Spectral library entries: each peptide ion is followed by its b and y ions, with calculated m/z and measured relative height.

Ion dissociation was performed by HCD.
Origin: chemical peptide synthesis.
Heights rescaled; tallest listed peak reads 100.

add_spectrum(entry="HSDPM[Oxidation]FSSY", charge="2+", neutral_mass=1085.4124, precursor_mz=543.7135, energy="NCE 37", data=[(182.081, 100, "y1"), (219.093, 2, "b4++"), (225.098, 16, "b2"), (269.113, 42, "y2"), (292.610, 12, "b5++"), (340.125, 74, "b3"), (356.145, 2, "y3"), (437.178, 46, "b4"), (584.213, 83, "b5"), (731.282, 10, "b6"), (818.314, 3, "b7"), (905.346, 2, "b8")])

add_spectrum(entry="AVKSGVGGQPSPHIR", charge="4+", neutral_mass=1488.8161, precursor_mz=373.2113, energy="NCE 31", data=[(171.113, 13, "b2"), (175.119, 21, "y1"), (213.135, 9, "y3++"), (236.138, 4, "y6+++"), (261.661, 42, "y4++"), (288.203, 16, "y2"), (299.208, 1, "b3"), (305.177, 9, "y5++"), (353.703, 35, "y6++"), (386.240, 1, "b4"), (425.262, 21, "y3"), (440.577, 1, "y13+++"), (443.261, 13, "b5"), (474.754, 3, "y9++"), (522.315, 100, "y4"), (542.330, 6, "b6"), (596.315, 2, "y12++"), (599.351, 2, "b7"), (609.347, 37, "y5"), (656.373, 3, "b8"), (706.399, 94, "y6"), (948.501, 3, "y9")])

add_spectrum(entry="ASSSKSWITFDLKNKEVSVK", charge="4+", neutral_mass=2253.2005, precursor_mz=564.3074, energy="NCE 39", data=[(147.113, 100, "y1"), (159.076, 39, "b2"), (246.181, 26, "y2"), (333.213, 42, "y3"), (432.282, 30, "y4"), (466.282, 22, "y8++"), (522.824, 42, "y9++"), (548.267, 15, "b6"), (561.324, 21, "y5"), (565.302, 3, "b15+++"), (580.338, 23, "y10++"), (641.363, 6, "y16+++"), (653.872, 27, "y11++"), (689.419, 17, "y6"), (699.384, 6, "y18+++"), (704.396, 47, "y12++"), (728.395, 9, "y19+++"), (734.347, 25, "b7"), (760.938, 14, "y13++"), (803.462, 45, "y7"), (847.431, 7, "b8"), (853.977, 6, "y14++"), (897.493, 13, "y15++"), (931.557, 27, "y8"), (1044.641, 14, "y9"), (1159.668, 11, "y10"), (1306.737, 6, "y11"), (1407.784, 8, "y12")])

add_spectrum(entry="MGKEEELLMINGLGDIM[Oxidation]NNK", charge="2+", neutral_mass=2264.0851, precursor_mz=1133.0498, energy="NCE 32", data=[(147.113, 11, "y1"), (261.156, 21, "y2"), (317.164, 21, "b3"), (375.199, 36, "y3"), (446.207, 56, "b4"), (522.234, 46, "y4"), (575.249, 38, "b5"), (635.318, 60, "y5"), (704.292, 54, "b6"), (750.345, 13, "y6"), (807.367, 60, "y7"), (817.376, 100, "b7"), (920.451, 16, "y8"), (930.460, 98, "b8"), (977.472, 54, "y9"), (1061.501, 84, "b9"), (1091.515, 92, "y10"), (1174.585, 40, "b10"), (1204.599, 83, "y11"), (1288.628, 17, "b11"), (1335.640, 79, "y12"), (1448.724, 41, "y13"), (1458.733, 11, "b13"), (1561.808, 22, "y14")])

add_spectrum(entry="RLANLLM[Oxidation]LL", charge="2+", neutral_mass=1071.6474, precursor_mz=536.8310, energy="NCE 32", data=[(132.102, 9, "y1"), (245.186, 33, "y2"), (284.682, 8, "b5++"), (341.230, 33, "b3"), (392.221, 11, "y3"), (414.742, 16, "b7++"), (455.272, 20, "b4"), (568.357, 85, "b5"), (681.441, 100, "b6"), (828.476, 98, "b7"), (941.560, 13, "b8")])

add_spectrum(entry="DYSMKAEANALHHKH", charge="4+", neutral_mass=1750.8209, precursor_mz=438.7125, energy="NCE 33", data=[(156.077, 100, "y1"), (279.098, 6, "b2"), (279.648, 6, "y4++"), (284.172, 6, "y2"), (336.190, 5, "y5++"), (366.130, 1, "b3"), (371.709, 4, "y6++"), (419.227, 13, "y11+++"), (421.231, 12, "y3"), (428.730, 5, "y7++"), (462.907, 5, "y12+++"), (464.249, 10, "y8++"), (491.918, 22, "y13+++"), (528.770, 5, "y9++"), (546.272, 4, "y14+++"), (558.290, 9, "y4"), (564.289, 18, "y10++"), (628.336, 13, "y11++"), (671.374, 4, "y5"), (742.411, 1, "y6")])

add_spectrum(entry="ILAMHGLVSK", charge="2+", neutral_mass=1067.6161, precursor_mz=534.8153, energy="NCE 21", data=[(147.113, 10, "y1"), (227.175, 45, "b2"), (234.145, 14, "y2"), (298.213, 16, "b3"), (333.213, 7, "y3"), (418.247, 21, "b8++"), (421.731, 73, "y8++"), (478.273, 48, "y9++"), (503.319, 13, "y5"), (640.378, 23, "y6"), (736.417, 8, "b7"), (771.418, 23, "y7"), (835.486, 13, "b8"), (842.455, 100, "y8"), (922.518, 8, "b9")])

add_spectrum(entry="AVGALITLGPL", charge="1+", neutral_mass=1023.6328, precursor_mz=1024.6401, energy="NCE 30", data=[(171.113, 3, "b2"), (228.134, 14, "b3"), (229.155, 39, "y2"), (286.176, 57, "y3"), (299.171, 47, "b4"), (399.260, 16, "y4"), (412.255, 100, "b5"), (500.308, 22, "y5"), (525.340, 35, "b6"), (613.392, 8, "y6"), (626.387, 55, "b7"), (739.471, 14, "b8"), (796.493, 15, "b9")])

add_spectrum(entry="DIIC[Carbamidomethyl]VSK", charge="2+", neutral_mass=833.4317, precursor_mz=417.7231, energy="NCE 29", data=[(147.113, 6, "y1"), (229.118, 19, "b2"), (234.145, 21, "y2"), (303.668, 7, "y5++"), (333.213, 19, "y3"), (493.244, 42, "y4"), (606.328, 100, "y5")])

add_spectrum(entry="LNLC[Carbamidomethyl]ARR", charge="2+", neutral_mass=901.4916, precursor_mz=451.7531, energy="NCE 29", data=[(175.119, 84, "y1"), (228.134, 100, "b2"), (331.220, 4, "y2"), (338.190, 39, "y5++"), (341.218, 22, "b3"), (395.211, 65, "y6++"), (402.257, 6, "y3"), (501.249, 4, "b4"), (562.288, 26, "y4"), (675.372, 18, "y5"), (728.387, 35, "b6"), (789.415, 14, "y6")])

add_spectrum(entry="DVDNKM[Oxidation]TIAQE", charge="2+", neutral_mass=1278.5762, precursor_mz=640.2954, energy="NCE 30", data=[(148.060, 65, "y1"), (215.103, 78, "b2"), (276.119, 100, "y2"), (330.130, 97, "b3"), (347.156, 62, "y3"), (410.679, 23, "b7++"), (467.221, 33, "b8++"), (572.267, 17, "b5"), (719.303, 36, "b6"), (820.351, 71, "b7"), (933.435, 88, "b8"), (1004.472, 58, "b9"), (1065.488, 46, "y9")])

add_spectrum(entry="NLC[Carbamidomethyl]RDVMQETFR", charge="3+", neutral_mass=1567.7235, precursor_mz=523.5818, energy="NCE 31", data=[(175.119, 11, "y1"), (228.134, 7, "b2"), (322.187, 6, "y2"), (330.150, 5, "b5++"), (340.672, 1, "y5++"), (379.684, 3, "b6++"), (423.235, 21, "y3"), (552.278, 41, "y4"), (591.290, 7, "y9++"), (659.293, 16, "b5"), (671.306, 100, "y10++"), (680.336, 52, "y5"), (727.848, 18, "y11++"), (758.361, 28, "b6"), (811.377, 16, "y6"), (889.402, 11, "b7"), (910.445, 2, "y7"), (1025.472, 2, "y8")])